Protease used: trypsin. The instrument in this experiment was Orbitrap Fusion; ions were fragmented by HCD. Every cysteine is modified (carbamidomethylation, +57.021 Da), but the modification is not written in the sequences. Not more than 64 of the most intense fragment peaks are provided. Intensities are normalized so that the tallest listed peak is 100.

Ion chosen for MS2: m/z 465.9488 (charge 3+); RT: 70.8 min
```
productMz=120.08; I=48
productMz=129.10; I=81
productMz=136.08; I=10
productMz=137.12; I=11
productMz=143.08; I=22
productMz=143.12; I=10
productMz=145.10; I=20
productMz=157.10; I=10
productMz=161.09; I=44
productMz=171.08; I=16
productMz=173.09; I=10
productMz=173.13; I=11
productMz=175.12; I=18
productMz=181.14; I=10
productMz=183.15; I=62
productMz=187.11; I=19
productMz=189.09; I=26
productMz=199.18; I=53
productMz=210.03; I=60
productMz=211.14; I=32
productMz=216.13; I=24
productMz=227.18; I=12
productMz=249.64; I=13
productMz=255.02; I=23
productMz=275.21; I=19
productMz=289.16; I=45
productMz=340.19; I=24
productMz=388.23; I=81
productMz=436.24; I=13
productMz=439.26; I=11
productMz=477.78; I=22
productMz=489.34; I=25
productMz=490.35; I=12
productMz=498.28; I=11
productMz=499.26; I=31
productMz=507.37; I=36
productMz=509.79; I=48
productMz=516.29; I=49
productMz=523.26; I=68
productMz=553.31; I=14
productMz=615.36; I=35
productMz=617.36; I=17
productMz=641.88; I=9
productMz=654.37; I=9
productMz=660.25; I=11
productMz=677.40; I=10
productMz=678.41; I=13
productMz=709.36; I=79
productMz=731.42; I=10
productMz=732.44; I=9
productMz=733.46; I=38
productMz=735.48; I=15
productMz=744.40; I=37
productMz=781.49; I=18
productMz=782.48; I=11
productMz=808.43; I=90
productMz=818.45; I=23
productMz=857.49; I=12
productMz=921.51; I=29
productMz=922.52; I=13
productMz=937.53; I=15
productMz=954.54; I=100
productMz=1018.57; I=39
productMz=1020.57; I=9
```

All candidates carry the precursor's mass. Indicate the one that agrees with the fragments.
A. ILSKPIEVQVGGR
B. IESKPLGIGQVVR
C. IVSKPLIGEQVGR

The answer is A.

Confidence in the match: confident, 99%
Assigned peaks: 175.12 = y1, 199.18 = a2, 227.18 = b2, 289.16 = y3, 340.19 = int. PIE, 388.23 = y4, 439.26 = int. PIEV, 477.78 = y9++, 499.26 = y5-NH3, 516.29 = y5, 615.36 = y6, 641.88 = y12++, 744.40 = y7, 781.49 = b7, 857.49 = y8, 937.53 = y9-NH3, 954.54 = y9